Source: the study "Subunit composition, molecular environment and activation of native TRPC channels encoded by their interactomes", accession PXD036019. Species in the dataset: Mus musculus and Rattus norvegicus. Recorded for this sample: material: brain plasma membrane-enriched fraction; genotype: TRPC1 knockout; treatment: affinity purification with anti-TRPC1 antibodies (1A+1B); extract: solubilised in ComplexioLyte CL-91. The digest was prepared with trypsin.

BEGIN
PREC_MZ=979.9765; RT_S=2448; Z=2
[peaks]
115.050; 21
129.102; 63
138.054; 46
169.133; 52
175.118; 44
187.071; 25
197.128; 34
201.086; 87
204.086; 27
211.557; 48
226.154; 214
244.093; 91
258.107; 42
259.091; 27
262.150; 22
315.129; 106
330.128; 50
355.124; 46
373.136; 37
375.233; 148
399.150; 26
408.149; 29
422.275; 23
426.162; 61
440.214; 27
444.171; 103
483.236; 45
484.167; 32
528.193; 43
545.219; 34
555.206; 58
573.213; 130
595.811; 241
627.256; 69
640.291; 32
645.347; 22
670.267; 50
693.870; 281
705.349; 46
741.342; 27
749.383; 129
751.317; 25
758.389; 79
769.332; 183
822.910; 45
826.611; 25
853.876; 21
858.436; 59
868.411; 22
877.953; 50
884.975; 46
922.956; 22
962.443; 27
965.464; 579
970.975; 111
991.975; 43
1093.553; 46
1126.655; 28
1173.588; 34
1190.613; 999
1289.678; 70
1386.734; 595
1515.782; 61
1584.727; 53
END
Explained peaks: 175.118 [y(1)]; 262.150 [y(2)]; 375.233 [y(3)]; 705.349 [y(6)]; 868.411 [y(7)]; 965.464 [y(8)]; 1093.553 [y(9)]; 1190.613 [y(10)]; 595.811 [y(10)++]; 1289.678 [y(11)]; 645.347 [y(11)++]; 1386.734 [y(12)]; 693.870 [y(12)++]; 1515.782 [y(13)]; 758.389 [y(13)++]; 822.910 [y(14)++]; 858.436 [y(15)++]; 922.956 [y(16)++]; 115.050 [b(2)]; 244.093 [b(3)]; 315.129 [b(4)]; 444.171 [b(5)]; 573.213 [b(6)]; 670.267 [b(7)]; 769.332 [b(8)]; 1584.727 [b(15)]; 1173.588 [y(10)-NH3]; 749.383 [y(13)-H2O++]; 426.162 [b(5)-H2O]; 555.206 [b(6)-H2O]; 751.317 [b(8)-H2O]; 545.219 [a(6)]; 741.342 [a(8)]; 970.975 [precursor-H2O++]; 169.133 [internal PV-CO]; 187.071 [internal GE]; 197.128 [internal PV]; 201.086 [internal EA]; 226.154 [internal PK]; 258.107 [internal GEA]; 259.091 [internal EE]; 330.128 [internal EAE]; 422.275 [internal PVPK]
Candidate: GGEAEEPVPKPYSQDLSR (prob. 0.99)
Modifications: none
Formula: C84H131N23O31
Calculated monoisotopic mass: 1957.9381 Da
Error: +0.2 ppm
Share of listed intensity explained: 86%
From protein: Protein bassoon (Bsn, O88737)
Location: 671-688
Order not fixed by the main ion series: S13-D15